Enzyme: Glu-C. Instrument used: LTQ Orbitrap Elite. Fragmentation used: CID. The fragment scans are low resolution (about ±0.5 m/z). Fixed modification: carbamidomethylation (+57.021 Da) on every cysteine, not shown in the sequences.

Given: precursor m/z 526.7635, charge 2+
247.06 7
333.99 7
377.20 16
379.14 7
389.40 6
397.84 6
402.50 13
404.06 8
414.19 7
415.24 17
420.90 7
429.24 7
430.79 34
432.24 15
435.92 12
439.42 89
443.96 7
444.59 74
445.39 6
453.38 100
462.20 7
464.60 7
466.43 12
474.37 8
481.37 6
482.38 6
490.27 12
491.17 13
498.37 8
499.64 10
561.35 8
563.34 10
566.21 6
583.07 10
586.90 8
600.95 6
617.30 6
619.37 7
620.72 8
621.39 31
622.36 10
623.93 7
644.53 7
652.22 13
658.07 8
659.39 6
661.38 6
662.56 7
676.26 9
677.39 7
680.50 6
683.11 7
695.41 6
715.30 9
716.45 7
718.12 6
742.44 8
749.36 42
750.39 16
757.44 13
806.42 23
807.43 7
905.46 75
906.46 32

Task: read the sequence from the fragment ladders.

Precursor neutral mass is 1051.512 Da (m/z 526.7635, charge state 2+).

y ladder (C-terminus first), start = water + proton (19.018):
y2 247.06: +228.04 = possibly D + L/I, or E + V, or M + P, or N + N
y4 432.24: +185.18 = possibly A + N, or G + K/Q
y5 563.34: +131.10 = M
y6 676.26: +112.92 = L/I
MH+ - last y ion: 376.26 = residues not identified by this step

b-ion ladder, read starting at the N-terminus, from a single proton (1.007):
b? 377.20: +376.19 = residues not identified by this step
b? 490.27: +113.07 = L/I
b? 621.39: +131.12 = M
b? 749.36: +127.97 = K/Q
b? 806.42: +57.06 = G
b? 905.46: +99.04 = V
End of the b ladder to MH+ - H2O: 129.05 = E

These steps get as far as [gap 376.19]LM(K/Q)GVE, leaving the gaps open. I and L are not distinguished.

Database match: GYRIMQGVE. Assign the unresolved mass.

376.19 = GYR (calculated 376.186)
The whole peptide comes to 1051.512 Da, against 1051.512 measured.

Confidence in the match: confident
Ion assignments:
- y2, 247.06
- y4, 432.24
- y5, 563.34
- y6, 676.26
- b3, 377.20
- b4, 490.27
- b5, 621.39
- b6, 749.36
- b7, 806.42
- b8, 905.46
- b8^2, 453.38
- y4-H2O, 414.19
- y4-NH3, 415.24
- y6-NH3, 659.39
- b5+i, 622.36
- b6+i, 750.39
- b7+i, 807.43
- b8+i, 906.46